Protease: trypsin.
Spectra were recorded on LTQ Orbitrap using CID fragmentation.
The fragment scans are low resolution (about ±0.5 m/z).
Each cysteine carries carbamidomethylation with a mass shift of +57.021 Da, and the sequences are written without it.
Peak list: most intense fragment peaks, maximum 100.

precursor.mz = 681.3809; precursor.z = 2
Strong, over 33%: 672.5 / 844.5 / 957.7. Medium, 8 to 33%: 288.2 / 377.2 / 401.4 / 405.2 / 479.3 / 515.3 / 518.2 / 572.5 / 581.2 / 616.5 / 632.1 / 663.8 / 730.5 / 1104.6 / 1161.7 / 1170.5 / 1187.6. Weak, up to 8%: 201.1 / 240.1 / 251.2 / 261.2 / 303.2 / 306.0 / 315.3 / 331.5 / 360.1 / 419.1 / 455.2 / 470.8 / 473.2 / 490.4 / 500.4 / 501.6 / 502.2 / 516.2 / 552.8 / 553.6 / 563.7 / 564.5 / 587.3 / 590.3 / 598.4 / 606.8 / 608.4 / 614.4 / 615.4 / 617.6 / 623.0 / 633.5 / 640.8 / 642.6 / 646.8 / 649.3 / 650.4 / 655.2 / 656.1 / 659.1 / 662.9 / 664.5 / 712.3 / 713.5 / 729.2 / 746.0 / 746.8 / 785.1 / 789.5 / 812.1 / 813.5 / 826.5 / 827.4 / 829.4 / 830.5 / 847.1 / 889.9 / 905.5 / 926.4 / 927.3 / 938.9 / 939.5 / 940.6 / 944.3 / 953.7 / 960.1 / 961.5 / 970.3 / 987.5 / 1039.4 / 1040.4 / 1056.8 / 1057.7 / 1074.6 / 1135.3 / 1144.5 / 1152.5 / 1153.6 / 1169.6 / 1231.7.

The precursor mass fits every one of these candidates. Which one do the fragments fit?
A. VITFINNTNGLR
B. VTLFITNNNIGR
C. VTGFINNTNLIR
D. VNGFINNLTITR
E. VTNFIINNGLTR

The peptide is VTGFINNTNLIR (C). b and y ions that find a matching peak: 4 for A, 6 for B, 21 for C, 5 for D and 6 for E.

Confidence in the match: 99%
What each peak is: y2 (288.2), y3 (401.4), y4 (515.3), y5 (616.5), y6 (730.5), y7 (844.5), y8 (957.7), y8²⁺ (479.3), y9 (1104.6), y10 (1161.7), y10²⁺ (581.2), y11²⁺ (632.1), b4 (405.2), b5 (518.2), b9 (961.5), b10 (1074.6), b11 (1187.6), y5-H2O (598.4), y7-NH3 (827.4), y8-NH3 (940.6), y10-NH3 (1144.5), y10-H2O²⁺ (572.5), b3-H2O (240.1), b6-H2O (614.4), b8-H2O (829.4), b8-NH3 (830.5), b11-H2O (1169.6), b11-NH3 (1170.5), a4 (377.2), a5 (490.4), precursor-H2O²⁺ (672.5), y4+i (516.2), y5+i (617.6)